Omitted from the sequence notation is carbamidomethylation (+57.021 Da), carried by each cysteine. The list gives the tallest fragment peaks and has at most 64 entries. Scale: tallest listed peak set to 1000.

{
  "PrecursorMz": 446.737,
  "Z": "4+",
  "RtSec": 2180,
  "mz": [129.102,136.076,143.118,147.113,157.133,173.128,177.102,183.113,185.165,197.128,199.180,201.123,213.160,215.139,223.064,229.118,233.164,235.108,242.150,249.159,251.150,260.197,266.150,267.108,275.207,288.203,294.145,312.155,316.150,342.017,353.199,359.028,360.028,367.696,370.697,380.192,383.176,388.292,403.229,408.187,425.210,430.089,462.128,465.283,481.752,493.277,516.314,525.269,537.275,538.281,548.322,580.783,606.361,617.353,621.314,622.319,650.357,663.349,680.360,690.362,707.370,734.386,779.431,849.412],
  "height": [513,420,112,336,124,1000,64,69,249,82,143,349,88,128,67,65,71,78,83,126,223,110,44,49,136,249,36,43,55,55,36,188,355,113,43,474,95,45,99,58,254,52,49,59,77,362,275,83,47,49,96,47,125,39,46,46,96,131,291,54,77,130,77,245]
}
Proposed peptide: IHELLESLDADCIKK
ID confidence: 0.99
Calculated monoisotopic mass: 1782.9186 Da
Intensity explained: 38%
Bonds covered: 13 of 14
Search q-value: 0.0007
Peak labels: y1-18 (129.102); y1 (147.113); b2 (251.150); y4-17(2+) (266.150); y2 (275.207); SLD internal (316.150); y6(2+) (367.696); b3 (380.192); y3 (388.292); y7(2+) (425.210); DADC internal (462.128); a4 (465.283); y8(2+) (481.752); b4 (493.277); y9(2+) (525.269); y4 (548.322); y10-18(2+) (580.783); b5 (606.361); y5 (663.349); y6 (734.386); y7 (849.412)

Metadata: Material from Capra hircus was analysed. Genome-centric metaproteomics of rumen fluid from lactating cattle and goats fed a control diet or a diet supplemented with corn oil and wheat starch, to describe the metabolic niches of rumen protozoa (ciliates) relative to bacteria and their link to methane emission. This dataset holds goat rumen fluid metaproteomes. Experimental condition: material: rumen fluid. Peptides were produced with trypsin as the protease. Instrument for these spectra: Q Exactive HF.